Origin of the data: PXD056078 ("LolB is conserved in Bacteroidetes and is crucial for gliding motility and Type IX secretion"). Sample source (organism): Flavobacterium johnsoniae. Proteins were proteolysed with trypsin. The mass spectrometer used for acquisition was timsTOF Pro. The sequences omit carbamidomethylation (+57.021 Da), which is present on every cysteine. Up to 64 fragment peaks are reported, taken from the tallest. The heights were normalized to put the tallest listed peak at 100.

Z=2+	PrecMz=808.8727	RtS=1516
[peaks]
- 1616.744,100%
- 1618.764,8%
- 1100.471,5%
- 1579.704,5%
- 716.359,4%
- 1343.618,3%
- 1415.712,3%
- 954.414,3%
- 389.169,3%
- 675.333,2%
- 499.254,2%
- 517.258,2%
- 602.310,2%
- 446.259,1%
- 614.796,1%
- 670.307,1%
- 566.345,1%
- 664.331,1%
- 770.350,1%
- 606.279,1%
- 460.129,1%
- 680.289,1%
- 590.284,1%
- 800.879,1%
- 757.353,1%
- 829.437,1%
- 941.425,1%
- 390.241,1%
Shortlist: {"SSVDKFYDNDDLAK": "fairly confident"}
Elemental formula: C70H105N17O27; Theoretical neutral mass: 1615.7366 Da; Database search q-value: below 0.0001; Protein match: Aspartate--tRNA ligase (aspS, A5FKJ2); Neutral mass: 1615.731 Da; Residues the ladder does not order: S1-V3, Y7-D8, N9-D10, D11-K14
Fragment ions: {"389.17": "b4", "446.26": "y4", "499.25": "b5-H2O", "517.26": "b5", "606.28": "y10-NH3 2+", "614.80": "y10 2+", "664.33": "b6", "675.33": "y6", "1100.47": "y9", "1343.62": "y11", "1616.74": "precursor"}